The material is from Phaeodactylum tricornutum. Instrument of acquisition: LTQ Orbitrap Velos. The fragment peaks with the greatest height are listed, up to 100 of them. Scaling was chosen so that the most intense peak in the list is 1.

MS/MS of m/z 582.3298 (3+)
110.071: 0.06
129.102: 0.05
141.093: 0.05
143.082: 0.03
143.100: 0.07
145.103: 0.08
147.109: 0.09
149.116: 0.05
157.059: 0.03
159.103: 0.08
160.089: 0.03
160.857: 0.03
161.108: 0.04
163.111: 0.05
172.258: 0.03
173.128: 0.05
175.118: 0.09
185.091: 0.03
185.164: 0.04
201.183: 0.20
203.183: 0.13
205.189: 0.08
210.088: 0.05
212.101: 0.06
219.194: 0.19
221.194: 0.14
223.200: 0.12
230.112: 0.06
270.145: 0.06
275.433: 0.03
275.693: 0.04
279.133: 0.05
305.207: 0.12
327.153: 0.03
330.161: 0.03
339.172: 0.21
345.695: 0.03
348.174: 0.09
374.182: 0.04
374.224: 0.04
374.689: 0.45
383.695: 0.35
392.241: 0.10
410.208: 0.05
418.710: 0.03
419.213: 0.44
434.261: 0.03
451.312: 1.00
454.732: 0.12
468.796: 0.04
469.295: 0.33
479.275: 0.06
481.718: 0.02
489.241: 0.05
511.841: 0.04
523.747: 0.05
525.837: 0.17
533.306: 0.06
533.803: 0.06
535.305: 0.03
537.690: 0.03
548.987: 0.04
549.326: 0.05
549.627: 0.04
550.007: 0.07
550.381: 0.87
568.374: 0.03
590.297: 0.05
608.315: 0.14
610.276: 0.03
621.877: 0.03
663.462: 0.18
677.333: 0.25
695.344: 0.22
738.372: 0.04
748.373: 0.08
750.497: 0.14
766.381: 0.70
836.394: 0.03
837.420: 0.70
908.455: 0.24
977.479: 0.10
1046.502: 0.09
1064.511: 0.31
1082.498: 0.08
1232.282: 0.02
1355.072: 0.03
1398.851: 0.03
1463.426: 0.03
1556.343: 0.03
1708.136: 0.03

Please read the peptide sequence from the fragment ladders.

With m/z 582.3298 and charge 3+, the precursor has a neutral mass of 1743.968 Da.

y-ion series, C-terminus onward, starting at 19.018 (water plus a proton):
y1 451.312: +432.294 = K(+304.21)
y2 550.381: +99.069 = V
y3 663.462: +113.081 = L/I
y4 750.497: +87.035 = S
Last y -> MH+ (whole peptide): 994.48 = a gap, not read here

The b-ion series, read from the N-terminus, with a start of 1.007 (one proton):
b1 392.241: +391.234 = S with the terminal +304.21
b2 479.275: +87.034 = S
b3 608.315: +129.040 = E
b4 695.344: +87.029 = S
b5 766.381: +71.037 = A
b6 837.420: +71.039 = A
b7 908.455: +71.035 = A

b 908.455 plus y 750.497 differs from the neutral mass plus two protons by 87.03 = S

The peptide in the match is [iTRAQ8plex]-SSESAAASSLVK[iTRAQ8plex], at 1743.983 Da by calculation. The steps do not tell L from I, so the letters chosen there are not shown by the ladders.

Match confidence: firm
Fragment ions: 451.312 [y1], 550.381 [y2], 275.693 [y2^2], 663.462 [y3], 750.497 [y4], 392.241 [b1], 479.275 [b2], 608.315 [b3], 695.344 [b4], 766.381 [b5], 837.420 [b6], 908.455 [b7], 590.297 [b3-18], 677.333 [b4-18], 748.373 [b5-18], 977.479 [b8-18], 1064.511 [b9-18], 143.082 [int. AA], 212.101 [int. SAA-18], 230.112 [int. SAA], 305.207 [tag ion]